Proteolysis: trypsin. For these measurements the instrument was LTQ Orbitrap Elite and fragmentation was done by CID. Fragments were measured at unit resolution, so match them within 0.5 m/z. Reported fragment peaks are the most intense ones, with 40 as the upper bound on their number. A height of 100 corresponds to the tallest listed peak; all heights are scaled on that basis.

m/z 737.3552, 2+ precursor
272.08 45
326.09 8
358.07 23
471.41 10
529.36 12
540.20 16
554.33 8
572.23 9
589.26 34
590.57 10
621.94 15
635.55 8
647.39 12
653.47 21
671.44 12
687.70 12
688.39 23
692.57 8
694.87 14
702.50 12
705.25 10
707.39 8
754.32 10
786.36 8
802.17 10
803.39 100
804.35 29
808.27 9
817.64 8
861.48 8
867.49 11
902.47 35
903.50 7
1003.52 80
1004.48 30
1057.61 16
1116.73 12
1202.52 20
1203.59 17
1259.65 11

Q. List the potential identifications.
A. LDEITVDVDSDPR
Est. probability: 99%

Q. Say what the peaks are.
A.
272.08	y2
358.07	b3
471.41	b4
554.33	b5-H2O
572.23	y5-NH3 or b5
589.26	y5
653.47	b6-H2O
671.44	b6
688.39	y6
786.36	b7 or y7-NH3
803.39	y7
804.35	y7 13C
867.49	b8-H2O
902.47	y8
903.50	y8 13C
1003.52	y9
1004.48	y9 13C
1116.73	y10
1202.52	b11
1203.59	b11 13C